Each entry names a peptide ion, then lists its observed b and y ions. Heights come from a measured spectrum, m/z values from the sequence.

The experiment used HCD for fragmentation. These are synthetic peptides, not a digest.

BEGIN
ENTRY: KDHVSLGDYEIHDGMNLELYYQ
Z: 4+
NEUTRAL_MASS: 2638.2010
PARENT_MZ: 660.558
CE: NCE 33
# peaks
104.051,1 <immonium M>;
147.076,100 <y1>;
244.129,2 <b2>;
284.148,1 <b5^2>;
310.140,59 <y2>;
339.166,1 <b9^3>;
340.690,1 <b6^2>;
369.201,1 <b7^2>;
381.188,4 <b3>;
426.714,2 <b8^2>;
473.203,4 <y3>;
480.257,10 <b4>;
508.246,2 <b9^2>;
522.911,1 <b14^3>;
566.591,2 <b15^3>;
567.289,3 <b5>;
572.767,2 <b10^2>;
586.287,2 <y4>;
604.605,12 <b16^3>;
642.300,3 <b17^3>;
697.839,2 <b12^2>;
737.394,2 <b7>;
755.352,4 <b13^2>;
783.863,2 <b14^2>;
849.383,13 <b15^2>;
852.421,4 <b8>;
906.404,43 <b16^2>;
962.947,23 <b17^2>;
1015.484,1 <b9>;
1027.468,47 <b18^2>;
1073.497,10 <y8>;
1084.010,19 <b19^2>;
1144.527,2 <b10>;
1165.542,3 <b20^2>;
1257.611,2 <b11>
END

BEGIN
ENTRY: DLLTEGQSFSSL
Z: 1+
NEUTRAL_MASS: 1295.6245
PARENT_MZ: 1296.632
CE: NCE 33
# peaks
132.102,2 <y1>;
219.134,12 <y2>;
229.118,100 <b2>;
306.166,14 <y3>;
342.202,86 <b3>;
443.250,69 <b4>;
453.234,10 <y4>;
540.266,11 <y5>;
572.293,25 <b5>;
629.314,24 <b6>;
668.325,6 <y6>;
725.346,7 <y7>;
757.373,14 <b7>;
844.405,19 <b8>;
854.389,3 <y8>;
955.437,8 <y9>;
991.473,2 <b9>;
1068.521,1 <y10>
END

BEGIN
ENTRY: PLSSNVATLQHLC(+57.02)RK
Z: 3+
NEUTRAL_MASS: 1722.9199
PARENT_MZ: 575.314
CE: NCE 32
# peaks
147.113,6 <y1>;
211.144,23 <b2>;
298.176,7 <b3>;
303.214,3 <y2>;
421.227,1 <y6^2>;
463.245,10 <y3>;
477.769,2 <y7^2>;
499.251,13 <b5>;
528.293,7 <y8^2>;
563.811,15 <y9^2>;
574.807,15 <b11^2>;
576.329,12 <y4>;
598.320,3 <b6>;
613.345,9 <y10^2>;
669.357,2 <b7>;
670.367,11 <y11^2>;
713.388,22 <y5>;
713.883,15 <y12^2>;
757.399,100 <y13^2>;
813.941,39 <y14^2>;
841.446,16 <y6>;
954.530,8 <y7>;
1055.578,15 <y8>;
1126.615,19 <y9>;
1225.683,2 <y10>
END

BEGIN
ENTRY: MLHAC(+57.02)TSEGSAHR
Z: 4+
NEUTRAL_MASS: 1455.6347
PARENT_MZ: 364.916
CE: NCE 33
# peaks
156.593,19 <y2^2>;
175.119,82 <y1>;
192.111,16 <y3^2>;
235.627,14 <y4^2>;
264.138,16 <y5^2>;
312.178,49 <y2>;
382.191,19 <b3>;
383.215,53 <y3>;
470.247,35 <y4>;
527.268,100 <y5>;
656.311,26 <y6>;
743.343,17 <y7>;
844.391,9 <y8>
END

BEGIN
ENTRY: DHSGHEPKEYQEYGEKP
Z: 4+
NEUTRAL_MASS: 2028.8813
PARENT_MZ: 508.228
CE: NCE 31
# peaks
116.071,100 <y1>;
187.108,9 <y3^2>;
215.618,5 <y4^2>;
244.166,18 <y2>;
253.093,64 <b2>;
267.606,27 <b5^2>;
297.150,18 <y5^2>;
332.128,29 <b6^2>;
340.125,5 <b3>;
380.654,4 <b7^2>;
394.172,6 <b10^3>;
397.147,6 <b4>;
430.230,54 <y4>;
436.858,8 <b11^3>;
479.872,7 <b12^3>;
509.223,8 <b9^2>;
534.206,29 <b5>;
590.755,11 <b10^2>;
593.293,43 <y5>;
654.784,15 <b11^2>;
663.248,24 <b6>;
684.328,8 <y11^2>;
719.305,20 <b12^2>;
722.336,25 <y6>;
829.348,9 <b14^2>
END